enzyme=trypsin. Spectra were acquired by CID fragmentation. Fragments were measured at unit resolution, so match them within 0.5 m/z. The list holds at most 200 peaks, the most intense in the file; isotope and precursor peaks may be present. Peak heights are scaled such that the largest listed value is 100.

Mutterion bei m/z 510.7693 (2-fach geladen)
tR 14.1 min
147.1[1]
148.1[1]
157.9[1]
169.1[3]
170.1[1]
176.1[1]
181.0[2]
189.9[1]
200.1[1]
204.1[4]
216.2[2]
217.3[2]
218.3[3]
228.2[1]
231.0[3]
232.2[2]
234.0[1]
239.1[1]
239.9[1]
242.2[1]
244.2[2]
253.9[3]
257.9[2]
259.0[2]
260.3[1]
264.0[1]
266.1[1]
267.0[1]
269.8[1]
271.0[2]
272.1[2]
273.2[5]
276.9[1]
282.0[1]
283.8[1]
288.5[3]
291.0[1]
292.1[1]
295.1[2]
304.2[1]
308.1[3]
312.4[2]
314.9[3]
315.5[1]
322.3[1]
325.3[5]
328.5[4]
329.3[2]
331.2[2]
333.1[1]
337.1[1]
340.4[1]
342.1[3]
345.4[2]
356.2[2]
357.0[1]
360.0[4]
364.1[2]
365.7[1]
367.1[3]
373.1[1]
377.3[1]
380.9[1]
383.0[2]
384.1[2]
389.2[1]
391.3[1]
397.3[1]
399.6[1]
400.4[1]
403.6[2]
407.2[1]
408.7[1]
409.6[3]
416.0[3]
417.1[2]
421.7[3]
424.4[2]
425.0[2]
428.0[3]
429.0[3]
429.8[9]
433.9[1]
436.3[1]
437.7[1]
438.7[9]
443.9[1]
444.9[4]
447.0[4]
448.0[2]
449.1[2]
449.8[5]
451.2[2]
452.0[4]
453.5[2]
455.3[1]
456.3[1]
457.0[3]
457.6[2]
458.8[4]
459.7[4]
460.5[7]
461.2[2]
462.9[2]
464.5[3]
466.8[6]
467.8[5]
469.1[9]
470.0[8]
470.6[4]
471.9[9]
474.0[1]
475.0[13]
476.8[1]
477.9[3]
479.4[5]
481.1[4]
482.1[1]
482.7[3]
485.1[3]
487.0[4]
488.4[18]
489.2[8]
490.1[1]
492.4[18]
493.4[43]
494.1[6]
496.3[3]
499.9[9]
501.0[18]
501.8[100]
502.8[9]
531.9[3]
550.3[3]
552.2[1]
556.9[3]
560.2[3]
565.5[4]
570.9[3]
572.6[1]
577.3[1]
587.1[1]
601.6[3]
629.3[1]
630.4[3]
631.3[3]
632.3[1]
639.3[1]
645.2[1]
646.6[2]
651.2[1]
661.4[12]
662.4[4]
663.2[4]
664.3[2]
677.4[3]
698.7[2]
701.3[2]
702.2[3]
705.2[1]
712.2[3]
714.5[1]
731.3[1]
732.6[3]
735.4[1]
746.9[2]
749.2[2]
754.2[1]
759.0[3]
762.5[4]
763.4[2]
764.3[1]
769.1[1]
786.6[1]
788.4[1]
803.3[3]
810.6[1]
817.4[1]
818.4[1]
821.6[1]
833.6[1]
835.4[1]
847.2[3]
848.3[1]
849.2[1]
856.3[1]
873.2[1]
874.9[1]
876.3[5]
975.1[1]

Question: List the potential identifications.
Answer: {"SGSGATAVTAAK": "confident"}

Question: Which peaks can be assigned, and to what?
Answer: 204.1: a3+ | 342.1: b5-H2O+ | 360.0: b5+ | 429.8: y10-H2O++ | 438.7: y10++ | 501.8: precursor-H2O++ | 631.3: b8+ | 632.3: b8+ 13C | 661.4: y7+ | 662.4: y7+ 13C | 803.3: b10+ | 876.3: y10+

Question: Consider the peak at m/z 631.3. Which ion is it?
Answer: Peak m/z 631.3 -> b8+: the first 8 residues (SGSGATAV), charge 1+.

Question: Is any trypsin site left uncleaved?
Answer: No site was missed.

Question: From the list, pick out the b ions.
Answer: b5, b8 and b10.

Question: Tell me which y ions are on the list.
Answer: y7 and y10.